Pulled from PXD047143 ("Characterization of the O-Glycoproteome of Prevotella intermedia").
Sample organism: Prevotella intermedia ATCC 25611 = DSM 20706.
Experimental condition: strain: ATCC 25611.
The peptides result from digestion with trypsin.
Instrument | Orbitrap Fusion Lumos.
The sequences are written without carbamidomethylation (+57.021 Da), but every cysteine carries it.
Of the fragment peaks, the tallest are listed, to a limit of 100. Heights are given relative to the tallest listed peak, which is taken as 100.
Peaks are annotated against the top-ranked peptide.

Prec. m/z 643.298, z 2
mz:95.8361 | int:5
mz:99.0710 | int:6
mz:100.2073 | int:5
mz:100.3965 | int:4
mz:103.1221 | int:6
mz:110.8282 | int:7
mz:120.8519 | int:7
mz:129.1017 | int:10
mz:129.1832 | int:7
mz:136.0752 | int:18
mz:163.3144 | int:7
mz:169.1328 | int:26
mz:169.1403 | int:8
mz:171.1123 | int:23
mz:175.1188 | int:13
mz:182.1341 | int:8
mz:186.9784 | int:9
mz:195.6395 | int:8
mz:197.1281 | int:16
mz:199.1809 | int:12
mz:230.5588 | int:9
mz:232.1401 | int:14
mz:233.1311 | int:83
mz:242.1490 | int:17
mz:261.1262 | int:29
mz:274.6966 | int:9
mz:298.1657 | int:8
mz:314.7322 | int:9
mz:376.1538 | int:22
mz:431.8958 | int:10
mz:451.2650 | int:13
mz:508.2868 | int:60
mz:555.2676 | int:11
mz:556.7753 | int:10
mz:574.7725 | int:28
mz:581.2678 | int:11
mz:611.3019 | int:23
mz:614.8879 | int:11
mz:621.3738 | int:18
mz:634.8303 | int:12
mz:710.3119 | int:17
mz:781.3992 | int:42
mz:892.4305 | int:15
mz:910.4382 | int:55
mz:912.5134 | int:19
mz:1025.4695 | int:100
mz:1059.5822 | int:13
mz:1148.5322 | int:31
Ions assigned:
- imm. Y, 136.0752
- int. IG, 171.1123
- y(1), 175.1188
- b(2)-64, 197.1281
- a(2), 233.1311
- b(2), 261.1262
- b(3), 376.1538
- y(3), 451.2650
- y(4), 508.2868
- parent-64^2+, 611.3019
- y(5), 621.3738
- y(6), 781.3992
- y(7)-18, 892.4305
- y(7), 910.4382
- y(8), 1025.4695
Suggested sequence: M[Oxidation]LDECIGYLR
Certainty: confident, 99%
PTMs: oxidation on M1; Elemental formula: C54H88N14O18S2; Explained intensity: 59%; Residues whose order the peaks leave open: M1-L2, Y8-L9